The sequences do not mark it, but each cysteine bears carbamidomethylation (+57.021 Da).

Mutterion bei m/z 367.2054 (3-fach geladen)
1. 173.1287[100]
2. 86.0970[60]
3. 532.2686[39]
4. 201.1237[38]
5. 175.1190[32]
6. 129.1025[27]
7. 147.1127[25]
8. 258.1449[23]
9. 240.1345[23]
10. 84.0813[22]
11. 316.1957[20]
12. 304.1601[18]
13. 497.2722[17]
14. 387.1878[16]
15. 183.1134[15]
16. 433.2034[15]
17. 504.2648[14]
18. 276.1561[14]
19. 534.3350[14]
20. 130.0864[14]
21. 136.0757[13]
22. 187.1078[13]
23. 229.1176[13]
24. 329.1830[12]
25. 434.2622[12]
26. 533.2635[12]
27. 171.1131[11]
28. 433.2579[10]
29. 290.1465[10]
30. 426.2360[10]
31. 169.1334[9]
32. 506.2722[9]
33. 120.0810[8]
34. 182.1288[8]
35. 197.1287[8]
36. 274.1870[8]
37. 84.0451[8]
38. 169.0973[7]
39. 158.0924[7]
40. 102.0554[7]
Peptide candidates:
1. KEPAAVVEEK [0.99]
Mods: none
Theoretical neutral mass: 1098.5921 Da
Explained intensity: 31%
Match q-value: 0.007
From protein: AT hook Transcription Factor family (attf-2, O17406)
Location: 148-157
What each peak is: 147.1127 = y1; 276.1561 = y2; 504.2648 = y4; 258.1449 = b2; 426.2360 = b4; 497.2722 = b5; 129.1025 = y1-H2O; 130.0864 = y1-NH3; 387.1878 = y3-H2O; 240.1345 = b2-H2O; 169.0973 = b3-H2O²⁺; 84.0451 = Imm-E-H2O; 84.0813 = Imm-K-NH3; 102.0554 = Imm-E

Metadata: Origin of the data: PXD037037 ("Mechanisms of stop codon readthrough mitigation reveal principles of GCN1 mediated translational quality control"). The study's record names Caenorhabditis elegans and Homo sapiens. The proteins underwent trypsin digestion. The instrument in this experiment was Q Exactive HF; ions were fragmented by HCD.